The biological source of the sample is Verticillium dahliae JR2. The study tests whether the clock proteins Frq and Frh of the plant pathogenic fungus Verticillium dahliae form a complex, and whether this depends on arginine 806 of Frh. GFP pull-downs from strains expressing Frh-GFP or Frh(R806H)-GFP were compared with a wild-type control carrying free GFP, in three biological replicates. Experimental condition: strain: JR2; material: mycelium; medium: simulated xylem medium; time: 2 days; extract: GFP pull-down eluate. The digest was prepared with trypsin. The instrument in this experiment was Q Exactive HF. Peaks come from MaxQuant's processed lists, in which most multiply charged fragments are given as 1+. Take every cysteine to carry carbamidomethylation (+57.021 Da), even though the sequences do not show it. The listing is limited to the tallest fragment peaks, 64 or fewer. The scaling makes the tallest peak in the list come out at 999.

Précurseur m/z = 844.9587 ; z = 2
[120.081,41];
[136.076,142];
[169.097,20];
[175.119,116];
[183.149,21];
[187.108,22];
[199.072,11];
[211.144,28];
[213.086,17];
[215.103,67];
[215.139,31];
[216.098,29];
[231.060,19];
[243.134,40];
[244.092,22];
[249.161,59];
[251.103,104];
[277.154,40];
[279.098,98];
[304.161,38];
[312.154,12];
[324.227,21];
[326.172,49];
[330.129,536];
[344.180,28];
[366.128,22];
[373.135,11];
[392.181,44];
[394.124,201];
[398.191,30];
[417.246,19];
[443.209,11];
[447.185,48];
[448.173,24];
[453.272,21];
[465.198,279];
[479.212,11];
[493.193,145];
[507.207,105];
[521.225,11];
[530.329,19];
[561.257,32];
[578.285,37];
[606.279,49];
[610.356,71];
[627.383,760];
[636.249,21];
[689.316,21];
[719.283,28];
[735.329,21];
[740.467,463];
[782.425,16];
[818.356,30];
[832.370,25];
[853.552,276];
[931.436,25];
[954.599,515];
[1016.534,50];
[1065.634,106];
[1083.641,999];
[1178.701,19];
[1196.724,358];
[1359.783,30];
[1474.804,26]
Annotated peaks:
175.12,y1
304.16,y2
417.25,y3
530.33,y4
627.38,y5
740.47,y6
853.55,y7
954.60,y8
1083.64,y9
1196.72,y10
1359.78,y11
1474.80,y12
215.10,b2
330.13,b3
493.19,b4
606.28,b5
610.36,y5-NH3
1065.63,y9-H2O
818.36,b7-H2O
931.44,b8-H2O
187.11,a2
465.20,a4
578.29,a5
183.15,internal-IP-CO
211.14,internal-IP
215.14,internal-TL
231.06,internal-DD
243.13,internal-IE
249.16,internal-YI-CO
251.10,internal-DY-CO
277.15,internal-YI
279.10,internal-DY
324.23,internal-LIP
326.17,internal-IET-H2O
344.18,internal-IET
392.18,internal-DYI
394.12,internal-DDY
453.27,internal-PLLE
507.21,internal-DDYI
521.23,internal-DYIE
136.08,imm. Y
Top candidate: VDDYIETLIPLLER
Estimated confidence: near certain
Not ruled out: none
Precursor mass error: -0.2 ppm | Explained intensity: 92% | Cleavages seen: 12 of 13 | Observed mass: 1687.903 Da | Specificity: one end was not made by the enzyme | Order taken from the database: V1-D2